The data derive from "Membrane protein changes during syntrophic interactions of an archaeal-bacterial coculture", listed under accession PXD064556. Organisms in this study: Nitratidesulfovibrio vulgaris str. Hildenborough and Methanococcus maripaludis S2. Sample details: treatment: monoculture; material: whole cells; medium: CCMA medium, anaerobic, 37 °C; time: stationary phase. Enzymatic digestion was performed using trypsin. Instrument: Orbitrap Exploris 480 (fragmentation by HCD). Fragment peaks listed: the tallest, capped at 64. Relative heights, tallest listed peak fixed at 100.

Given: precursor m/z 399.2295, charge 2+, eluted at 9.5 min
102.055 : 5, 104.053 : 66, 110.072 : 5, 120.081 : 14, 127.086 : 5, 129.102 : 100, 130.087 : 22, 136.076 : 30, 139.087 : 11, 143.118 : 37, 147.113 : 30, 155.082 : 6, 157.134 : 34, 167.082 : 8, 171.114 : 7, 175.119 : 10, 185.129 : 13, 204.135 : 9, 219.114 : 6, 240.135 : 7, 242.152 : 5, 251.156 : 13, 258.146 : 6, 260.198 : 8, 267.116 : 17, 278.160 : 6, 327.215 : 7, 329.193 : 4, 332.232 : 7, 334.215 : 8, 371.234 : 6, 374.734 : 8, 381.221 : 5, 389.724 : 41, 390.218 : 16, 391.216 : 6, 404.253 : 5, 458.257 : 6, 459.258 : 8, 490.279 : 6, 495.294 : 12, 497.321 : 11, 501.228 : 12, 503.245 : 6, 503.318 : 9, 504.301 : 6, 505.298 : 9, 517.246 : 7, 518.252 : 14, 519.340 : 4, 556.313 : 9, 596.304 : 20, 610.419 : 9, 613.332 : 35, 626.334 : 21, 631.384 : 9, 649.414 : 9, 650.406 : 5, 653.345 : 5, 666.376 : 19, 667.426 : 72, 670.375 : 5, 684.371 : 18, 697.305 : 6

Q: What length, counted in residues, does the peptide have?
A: 9 residues in total.

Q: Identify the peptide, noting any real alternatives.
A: LAGPPGTGK (prob. 0.99)

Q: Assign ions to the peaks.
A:
  147.113 y_1
  204.135 y_2
  459.258 y_5
  556.313 y_6
  613.332 y_7
  684.371 y_8
  185.129 b_2
  242.152 b_3
  129.102 y_1-H2O
  130.087 y_1-NH3
  596.304 y_7-NH3
  157.134 a_2

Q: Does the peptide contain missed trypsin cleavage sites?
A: None were missed.

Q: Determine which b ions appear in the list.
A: b2 and b3.

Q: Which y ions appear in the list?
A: y1, y2, y5, y6, y7 and y8.